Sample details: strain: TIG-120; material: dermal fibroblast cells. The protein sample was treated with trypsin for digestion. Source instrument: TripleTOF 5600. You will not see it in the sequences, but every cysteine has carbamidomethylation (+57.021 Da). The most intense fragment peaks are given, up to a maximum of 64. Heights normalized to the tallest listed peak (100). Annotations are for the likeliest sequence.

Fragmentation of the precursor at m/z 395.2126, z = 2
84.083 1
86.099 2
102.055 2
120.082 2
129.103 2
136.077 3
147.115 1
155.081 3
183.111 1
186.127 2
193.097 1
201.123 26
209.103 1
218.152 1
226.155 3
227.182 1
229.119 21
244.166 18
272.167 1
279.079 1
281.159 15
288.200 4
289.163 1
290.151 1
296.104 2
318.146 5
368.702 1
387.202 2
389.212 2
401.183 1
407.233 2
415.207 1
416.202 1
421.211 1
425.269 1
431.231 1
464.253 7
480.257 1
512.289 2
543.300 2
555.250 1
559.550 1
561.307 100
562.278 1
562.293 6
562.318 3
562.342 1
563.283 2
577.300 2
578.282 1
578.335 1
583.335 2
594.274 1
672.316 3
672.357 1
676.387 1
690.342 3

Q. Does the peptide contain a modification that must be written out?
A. Negative.

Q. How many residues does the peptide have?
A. Number of residues: 7.

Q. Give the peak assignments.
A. {"147.115": "y1", "244.166": "y2", "407.233": "y3", "464.253": "y4", "561.307": "y5", "281.159": "y5²⁺", "690.342": "y6", "229.119": "b2", "129.103": "y1-H2O", "226.155": "y2-H2O", "201.123": "a2", "155.081": "internal PG", "318.146": "internal PGY", "102.055": "imm E", "136.077": "imm Y"}

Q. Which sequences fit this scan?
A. VEPGYPK
How sure: near certain, 99%